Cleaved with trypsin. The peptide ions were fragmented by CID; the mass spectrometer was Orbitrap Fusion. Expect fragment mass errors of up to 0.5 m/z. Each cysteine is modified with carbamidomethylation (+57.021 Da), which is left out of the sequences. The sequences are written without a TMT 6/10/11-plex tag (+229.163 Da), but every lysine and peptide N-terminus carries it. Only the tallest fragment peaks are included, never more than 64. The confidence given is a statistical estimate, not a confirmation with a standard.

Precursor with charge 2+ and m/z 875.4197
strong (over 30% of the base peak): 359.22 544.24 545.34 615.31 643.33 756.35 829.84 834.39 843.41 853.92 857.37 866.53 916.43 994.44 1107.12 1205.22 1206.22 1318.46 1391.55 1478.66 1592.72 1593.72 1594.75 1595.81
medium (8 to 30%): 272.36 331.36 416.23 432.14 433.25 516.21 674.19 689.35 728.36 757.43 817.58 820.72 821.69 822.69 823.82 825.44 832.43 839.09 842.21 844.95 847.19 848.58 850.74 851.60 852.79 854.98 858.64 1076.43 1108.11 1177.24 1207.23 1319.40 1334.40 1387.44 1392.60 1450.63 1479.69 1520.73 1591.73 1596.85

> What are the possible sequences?
EGQVLCCELCPR, confident

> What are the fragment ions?
y2	272.36
a1	331.36
b1	359.22
b2	416.23
y3	432.14
a3	516.21
b3	544.24
a4	615.31
b4	643.33
y5	674.19
a5	728.36
b5	756.35
b5 isotope	757.43
y6	834.39
precursor-H2O^2+	866.53
b6	916.43
y7	994.44
b7	1076.43
y8	1107.12
y8 isotope	1108.11
b9	1318.46
b9 isotope	1319.40
y10	1334.40
y11	1391.55
y11 isotope	1392.60
a10	1450.63
b10	1478.66
b10 isotope	1479.69